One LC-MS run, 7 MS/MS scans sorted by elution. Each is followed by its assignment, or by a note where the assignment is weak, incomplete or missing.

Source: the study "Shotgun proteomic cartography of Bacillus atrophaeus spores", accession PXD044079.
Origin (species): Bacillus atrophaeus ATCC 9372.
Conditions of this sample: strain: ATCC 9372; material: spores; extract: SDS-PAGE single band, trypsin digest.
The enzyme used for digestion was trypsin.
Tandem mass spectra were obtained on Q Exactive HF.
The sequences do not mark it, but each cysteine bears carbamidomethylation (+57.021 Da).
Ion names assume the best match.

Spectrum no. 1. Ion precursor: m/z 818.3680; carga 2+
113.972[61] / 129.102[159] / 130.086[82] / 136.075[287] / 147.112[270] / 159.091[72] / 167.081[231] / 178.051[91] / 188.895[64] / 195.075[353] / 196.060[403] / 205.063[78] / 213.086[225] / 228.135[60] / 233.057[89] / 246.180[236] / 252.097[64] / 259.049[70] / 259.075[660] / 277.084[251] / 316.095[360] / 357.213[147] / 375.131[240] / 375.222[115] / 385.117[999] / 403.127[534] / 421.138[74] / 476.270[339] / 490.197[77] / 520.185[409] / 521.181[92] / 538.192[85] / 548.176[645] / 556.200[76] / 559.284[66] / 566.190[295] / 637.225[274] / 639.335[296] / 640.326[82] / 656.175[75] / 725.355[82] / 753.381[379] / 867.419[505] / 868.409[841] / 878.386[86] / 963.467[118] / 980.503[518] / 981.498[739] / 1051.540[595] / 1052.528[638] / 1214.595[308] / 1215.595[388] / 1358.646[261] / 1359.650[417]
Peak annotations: 147.112 -> y(1) +K, 246.180 -> y(2) +V, 375.222 -> y(3) +E, 476.270 -> y(4) +T, 639.335 -> y(5) +Y, 753.381 -> y(6) +N, 868.409 -> y(7) +N(deam), 981.498 -> y(8) +L, 1052.528 -> y(9) +A, 1215.595 -> y(10) +Y, 1359.650 -> y(12) +GS, 277.084 -> b(2) +EM(ox), 421.138 -> b(4) +GS, 129.102 -> y(1)-H2O, 130.086 -> y(1)-NH3, 357.213 -> y(3)-H2O, 963.467 -> y(8)-H2O, 213.086 -> b(2)-CH4SO, 259.075 -> b(2)-H2O, 316.095 -> b(3)-H2O, 403.127 -> b(4)-H2O, 566.190 -> b(5)-H2O, 637.225 -> b(6)-H2O, 205.063 -> internal-M(ox)G, 136.075 -> immonium Y
Best candidate: EM(ox)GSYALN(deam)NYTEVK
Reliability: moderate
Other possibilities: EM(ox)GSYALNNYTEVK isolated at M+1 - very weak
Either deamidation, or the instrument picked a heavier isotope.
From protein: Aldehyde dehydrogenase (BATR1942_08325, A0ABM5LXD2)

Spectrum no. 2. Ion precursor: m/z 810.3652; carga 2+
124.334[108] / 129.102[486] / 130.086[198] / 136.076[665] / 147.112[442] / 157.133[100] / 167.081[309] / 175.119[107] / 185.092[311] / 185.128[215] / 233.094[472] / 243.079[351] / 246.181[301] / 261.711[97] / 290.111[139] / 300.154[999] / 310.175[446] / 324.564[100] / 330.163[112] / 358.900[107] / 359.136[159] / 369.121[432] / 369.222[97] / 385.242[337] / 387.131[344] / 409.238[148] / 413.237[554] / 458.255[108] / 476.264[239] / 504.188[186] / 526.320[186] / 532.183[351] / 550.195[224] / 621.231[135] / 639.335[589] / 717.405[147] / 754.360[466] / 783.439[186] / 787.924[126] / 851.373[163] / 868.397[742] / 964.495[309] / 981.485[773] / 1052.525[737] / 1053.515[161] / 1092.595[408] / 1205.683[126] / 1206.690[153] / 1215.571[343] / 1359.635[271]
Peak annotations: 147.112 -> y(1) +K, 246.181 -> y(2) +V, 476.264 -> y(4) +TE, 639.335 -> y(5) +Y, 754.360 -> y(6) +N(deam), 868.397 -> y(7) +N, 981.485 -> y(8) +L, 1052.525 -> y(9) +A, 1215.571 -> y(10) +Y, 1359.635 -> y(12) +GS, 129.102 -> y(1)-H2O, 130.086 -> y(1)-NH3, 458.255 -> y(4)-H2O, 851.373 -> y(7)-NH3, 243.079 -> b(2)-H2O, 387.131 -> b(4)-H2O, 550.195 -> b(5)-H2O, 621.231 -> b(6)-H2O, 233.094 -> a(2), 290.111 -> a(3), 157.133 -> internal-AL-CO, 185.128 -> internal-AL, 330.163 -> internal-TEV, 136.076 -> immonium Y
Best candidate: EMGSYALNN(deam)YTEVK
Reliability: very strong
Modified residues: deamidation on N9
Calculated monoisotopic mass: 1618.7185 Da
Bonds covered: 10 of 13
From protein: Aldehyde dehydrogenase (BATR1942_08325, A0ABM5LXD2)

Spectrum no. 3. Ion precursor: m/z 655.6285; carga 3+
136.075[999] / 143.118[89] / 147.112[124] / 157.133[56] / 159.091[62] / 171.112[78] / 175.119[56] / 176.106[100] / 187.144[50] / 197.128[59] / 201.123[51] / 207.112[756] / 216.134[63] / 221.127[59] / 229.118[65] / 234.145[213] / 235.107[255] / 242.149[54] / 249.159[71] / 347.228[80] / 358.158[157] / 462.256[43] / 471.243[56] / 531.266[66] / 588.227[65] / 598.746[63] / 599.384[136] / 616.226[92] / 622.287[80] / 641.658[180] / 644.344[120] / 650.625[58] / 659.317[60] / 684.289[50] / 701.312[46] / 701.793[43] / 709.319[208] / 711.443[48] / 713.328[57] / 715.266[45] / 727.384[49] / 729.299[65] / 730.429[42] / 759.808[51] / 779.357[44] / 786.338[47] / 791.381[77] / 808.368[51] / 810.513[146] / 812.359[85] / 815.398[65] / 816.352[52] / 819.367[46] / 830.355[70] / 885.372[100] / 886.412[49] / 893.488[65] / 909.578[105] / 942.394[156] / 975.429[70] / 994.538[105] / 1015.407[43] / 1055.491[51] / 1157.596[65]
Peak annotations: 147.112 -> y(1) +K, 759.808 -> y(13)++, 816.352 -> y(14)++ +L, 171.112 -> b(2) +GL, 143.118 -> a(2), 136.075 -> immonium Y
Best candidate: GLYLSIDDPEGMRDAFK plus a calcium ion in place of two protons (+37.947 Da), site not determined
Reliability: very weak

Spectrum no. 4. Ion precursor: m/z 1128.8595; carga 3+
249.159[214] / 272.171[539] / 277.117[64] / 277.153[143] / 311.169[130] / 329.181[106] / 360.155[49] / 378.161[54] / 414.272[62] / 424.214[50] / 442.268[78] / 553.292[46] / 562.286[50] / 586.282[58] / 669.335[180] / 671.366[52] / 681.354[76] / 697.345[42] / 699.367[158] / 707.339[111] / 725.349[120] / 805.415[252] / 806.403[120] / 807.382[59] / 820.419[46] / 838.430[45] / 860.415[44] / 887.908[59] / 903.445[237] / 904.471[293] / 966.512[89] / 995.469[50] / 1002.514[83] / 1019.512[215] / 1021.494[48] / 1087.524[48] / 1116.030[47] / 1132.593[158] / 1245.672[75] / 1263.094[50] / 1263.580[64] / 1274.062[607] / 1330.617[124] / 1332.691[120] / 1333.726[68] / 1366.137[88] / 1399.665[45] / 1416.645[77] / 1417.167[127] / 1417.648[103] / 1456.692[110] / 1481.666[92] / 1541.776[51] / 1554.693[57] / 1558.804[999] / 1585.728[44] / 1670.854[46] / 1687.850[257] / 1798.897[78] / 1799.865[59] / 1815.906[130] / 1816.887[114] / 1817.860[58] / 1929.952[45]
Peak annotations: 669.335 -> y(5), 806.403 -> y(6) +H, 903.445 -> y(7) +P, 1002.514 -> y(8) +V, 1399.665 -> y(12), 1456.692 -> y(13) +G, 1585.728 -> y(14) +E, 1274.062 -> y(23)++, 1330.617 -> y(24)++ +L, 1366.137 -> y(25)++ +A, 1416.645 -> y(26)++ +T, 1554.693 -> y(28)++ +FE, 277.153 -> b(2) +YI, 725.349 -> b(6), 838.430 -> b(7) +L, 1799.865 -> b(16), 586.282 -> y(10)-NH3++, 707.339 -> b(6)-H2O, 820.419 -> b(7)-H2O, 249.159 -> a(2)
Best candidate: YIFETALPGSLENDQVEGPNGEVPHPFSYR with a sodium ion in place of a proton (+21.982 Da); the site is not settled
Reliability: weak

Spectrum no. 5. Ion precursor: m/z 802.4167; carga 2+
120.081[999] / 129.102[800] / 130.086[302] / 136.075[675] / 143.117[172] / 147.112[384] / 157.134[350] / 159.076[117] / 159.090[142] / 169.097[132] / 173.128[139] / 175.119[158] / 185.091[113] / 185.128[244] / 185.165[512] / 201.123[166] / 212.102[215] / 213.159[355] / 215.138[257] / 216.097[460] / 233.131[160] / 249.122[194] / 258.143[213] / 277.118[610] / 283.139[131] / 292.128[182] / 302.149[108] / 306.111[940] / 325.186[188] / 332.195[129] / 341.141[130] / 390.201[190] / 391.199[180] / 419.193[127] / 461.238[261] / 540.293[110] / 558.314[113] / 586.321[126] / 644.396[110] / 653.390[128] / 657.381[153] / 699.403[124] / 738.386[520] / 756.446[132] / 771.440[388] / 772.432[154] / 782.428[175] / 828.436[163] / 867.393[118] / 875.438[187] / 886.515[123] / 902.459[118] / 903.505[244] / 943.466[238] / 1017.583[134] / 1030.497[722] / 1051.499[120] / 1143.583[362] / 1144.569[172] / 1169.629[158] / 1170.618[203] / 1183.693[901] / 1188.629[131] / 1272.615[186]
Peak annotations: 147.112 -> y(1) +K, 586.321 -> y(6), 699.403 -> y(7) +I, 828.436 -> y(8) +E, 943.466 -> y(9) +D, 1030.497 -> y(10) +S, 1143.583 -> y(11) +I, 1272.615 -> y(12) +E, 185.128 -> b(2) +AI, 332.195 -> b(3) +F, 461.238 -> b(4) +E, 129.102 -> y(1)-H2O, 130.086 -> y(1)-NH3, 157.134 -> a(2), 390.201 -> internal-IFE, 120.081 -> immonium F
Best candidate: AIFEISDEIN(-nh3)GLATK
Reliability: moderate

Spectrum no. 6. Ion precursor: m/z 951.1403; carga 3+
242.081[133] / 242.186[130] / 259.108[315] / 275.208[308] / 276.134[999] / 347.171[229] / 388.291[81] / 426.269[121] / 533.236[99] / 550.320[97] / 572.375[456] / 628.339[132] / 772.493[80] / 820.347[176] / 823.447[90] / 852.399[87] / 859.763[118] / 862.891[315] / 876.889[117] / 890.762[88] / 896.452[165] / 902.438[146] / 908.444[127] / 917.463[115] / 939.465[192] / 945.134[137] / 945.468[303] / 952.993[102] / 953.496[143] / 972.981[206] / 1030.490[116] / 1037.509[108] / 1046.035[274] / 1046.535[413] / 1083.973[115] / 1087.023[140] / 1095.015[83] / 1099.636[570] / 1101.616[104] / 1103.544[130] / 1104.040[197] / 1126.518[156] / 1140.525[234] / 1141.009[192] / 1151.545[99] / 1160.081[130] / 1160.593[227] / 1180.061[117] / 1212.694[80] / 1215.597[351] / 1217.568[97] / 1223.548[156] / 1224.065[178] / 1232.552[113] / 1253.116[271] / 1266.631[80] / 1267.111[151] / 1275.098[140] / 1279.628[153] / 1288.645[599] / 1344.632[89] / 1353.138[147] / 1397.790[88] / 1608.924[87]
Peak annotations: no assignments
Best candidate: not identified

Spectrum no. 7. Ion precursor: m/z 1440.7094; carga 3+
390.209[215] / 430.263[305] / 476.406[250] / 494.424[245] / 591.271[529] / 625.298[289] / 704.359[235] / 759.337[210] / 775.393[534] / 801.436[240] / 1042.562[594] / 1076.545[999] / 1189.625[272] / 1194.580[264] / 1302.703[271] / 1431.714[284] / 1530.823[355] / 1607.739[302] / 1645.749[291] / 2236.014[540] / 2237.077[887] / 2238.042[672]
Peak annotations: 591.271 -> y(5), 704.359 -> y(6) +I, 775.393 -> y(7) +A, 1076.545 -> y(10) +STI, 1189.625 -> y(11) +I, 1302.703 -> y(12) +L, 1530.823 -> y(14) +VE, 1194.580 -> y(22)++, 801.436 -> b(8), 1042.562 -> b(10) +QL
Best candidate: TTDVTGIIQLPEGVEMVM(ox)PGDNTEMIVELISTIAIEEGTR isolated at M+2
Reliability: weak
Other possibilities: TTDVTGIIQLPEGVEM(ox)VMPGDNTEMIVELISTIAIEEGTR isolated at M+2 - very weak; TTDVTGIIQLPEGVEM(ox)VMPGDN(deam)TEMIVELISTIAIEEGTR isolated at M+1 - very weak
From protein: Elongation factor Tu (tuf, A0ABN3ZL50)